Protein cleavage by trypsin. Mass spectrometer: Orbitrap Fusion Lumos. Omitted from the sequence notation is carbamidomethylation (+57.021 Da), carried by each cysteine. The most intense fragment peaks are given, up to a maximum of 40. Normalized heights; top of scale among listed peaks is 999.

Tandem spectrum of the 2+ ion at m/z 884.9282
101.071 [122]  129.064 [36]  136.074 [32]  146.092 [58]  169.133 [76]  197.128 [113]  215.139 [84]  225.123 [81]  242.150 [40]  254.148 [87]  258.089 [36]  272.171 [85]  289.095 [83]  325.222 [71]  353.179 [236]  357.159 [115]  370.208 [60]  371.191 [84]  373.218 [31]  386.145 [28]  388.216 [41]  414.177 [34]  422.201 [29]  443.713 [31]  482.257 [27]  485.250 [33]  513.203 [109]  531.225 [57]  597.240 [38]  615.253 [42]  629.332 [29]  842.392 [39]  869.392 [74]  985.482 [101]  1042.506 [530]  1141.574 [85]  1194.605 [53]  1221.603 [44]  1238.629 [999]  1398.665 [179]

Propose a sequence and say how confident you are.
ELQCPVGVPCQQTPR
Assignment confidence: very strong

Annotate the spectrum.
1238.629,y_11
1042.506,y_9
353.179,b_3-H2O
1398.665,y_12
101.071,imm(Q)
357.159,int(CPV)
197.128,int(PV)
985.482,y_8
254.148,int(PVG)
272.171,y_2
1141.574,y_10
371.191,b_3
215.139,a_2
289.095,int(QC)
225.123,b_2-H2O
169.133,int(PV-CO)
869.392,y_7-NH3
531.225,b_4
1221.603,y_11-NH3
615.253,int(PCQQT)
242.150,int(LQ)
258.089,int(CP)
414.177,int(CPVG)
443.713,y_7^2
373.218,y_3
629.332,y_5
386.145,int(QCP)

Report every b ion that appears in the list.
b3 and b4.

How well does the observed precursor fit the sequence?
Theory gives m/z 884.9271; the error is then +1.3 ppm.